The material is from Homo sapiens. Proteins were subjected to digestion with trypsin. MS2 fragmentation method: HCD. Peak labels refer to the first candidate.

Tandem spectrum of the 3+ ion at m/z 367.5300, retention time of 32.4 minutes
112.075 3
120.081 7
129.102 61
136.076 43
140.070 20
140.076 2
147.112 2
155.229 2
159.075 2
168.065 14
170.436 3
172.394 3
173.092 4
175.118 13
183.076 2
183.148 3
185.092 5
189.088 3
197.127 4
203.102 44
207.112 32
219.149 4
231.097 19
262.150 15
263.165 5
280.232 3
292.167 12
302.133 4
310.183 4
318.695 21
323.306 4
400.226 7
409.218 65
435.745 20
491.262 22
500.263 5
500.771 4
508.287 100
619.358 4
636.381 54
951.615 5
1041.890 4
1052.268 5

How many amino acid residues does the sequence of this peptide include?
9 residues.

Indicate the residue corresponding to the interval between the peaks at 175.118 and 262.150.
The spacing comes out at 87.032. That corresponds to serine (S), residue mass 87.032.

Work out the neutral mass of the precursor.
1099.568 Da; that is (m/z − 1.00728) times 3.

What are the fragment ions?
ion	m/z
y1 +R	175.118
y2 +S	262.150
y3 +F	409.218
y4 +V	508.287
y5 +K	636.381
y5++	318.695
y6++ +Y	400.226
y7++ +A	435.745
y8++ +E	500.263
b2 +TE	231.097
b3 +A	302.133
y4-NH3	491.262
y5-NH3	619.358
y5-NH3++	310.183
a2	203.102
int(YK)	292.167
imm. F	120.081
imm. Y	136.076

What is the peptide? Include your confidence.
- TEAYKVFSR [99%]

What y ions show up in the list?
y1, y2, y3, y4, y5, y6, y7 and y8.

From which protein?
High mobility group protein 20A (HMG20A, Q9NP66), residues 173 to 181.

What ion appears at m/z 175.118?
That peak, m/z 175.118, is y1: the last residue (R), charge 1+.

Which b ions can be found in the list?
b2 and b3.